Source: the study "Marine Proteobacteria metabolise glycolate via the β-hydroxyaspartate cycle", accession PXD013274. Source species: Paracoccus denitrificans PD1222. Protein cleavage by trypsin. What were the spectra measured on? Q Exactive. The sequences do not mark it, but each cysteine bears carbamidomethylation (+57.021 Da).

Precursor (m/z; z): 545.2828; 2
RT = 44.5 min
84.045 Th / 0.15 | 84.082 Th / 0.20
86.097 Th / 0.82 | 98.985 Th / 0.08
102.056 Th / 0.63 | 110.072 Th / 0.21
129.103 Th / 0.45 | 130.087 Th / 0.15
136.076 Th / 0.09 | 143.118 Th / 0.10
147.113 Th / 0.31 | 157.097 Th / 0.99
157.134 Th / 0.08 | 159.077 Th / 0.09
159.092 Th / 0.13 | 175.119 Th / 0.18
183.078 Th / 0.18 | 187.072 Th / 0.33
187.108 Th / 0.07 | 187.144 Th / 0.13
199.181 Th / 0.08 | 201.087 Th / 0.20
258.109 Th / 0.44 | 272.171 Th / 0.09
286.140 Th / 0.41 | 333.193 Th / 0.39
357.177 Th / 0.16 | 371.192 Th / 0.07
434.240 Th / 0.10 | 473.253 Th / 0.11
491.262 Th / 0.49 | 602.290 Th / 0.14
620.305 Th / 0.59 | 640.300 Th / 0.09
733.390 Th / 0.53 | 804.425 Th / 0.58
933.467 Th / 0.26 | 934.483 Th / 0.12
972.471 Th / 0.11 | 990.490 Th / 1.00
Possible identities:
#1 VGEALEGTWK | 99%
Modifications: none | Calculated monoisotopic mass: 1088.5502 Da | Intensity explained: 88% | Bonds covered: 9 of 9 | From protein: Nucleoside-binding protein (Pden_1766, A1B2W9) | Protein positions: 264-273 | Protein's organism: Paracoccus denitrificans | Order taken from the database: none
Fragment annotation: 147.11 y1, 333.19 y2, 434.24 y3, 491.26 y4, 620.31 y5, 733.39 y6, 804.43 y7, 933.47 y8, 990.49 y9, 157.10 b2, 286.14 b3, 357.18 b4, 130.09 y1-NH3, 473.25 y4-H2O, 602.29 y5-H2O, 972.47 y9-H2O, 129.10 a2, 159.08 internal GT, 183.08 internal EA-H2O, 187.07 internal GE, 201.09 internal EA, 258.11 internal GEA, 371.19 internal GEAL, 84.05 immonium E-H2O, 84.08 immonium K-NH3, 86.10 immonium L/I, 102.06 immonium E, 159.09 immonium W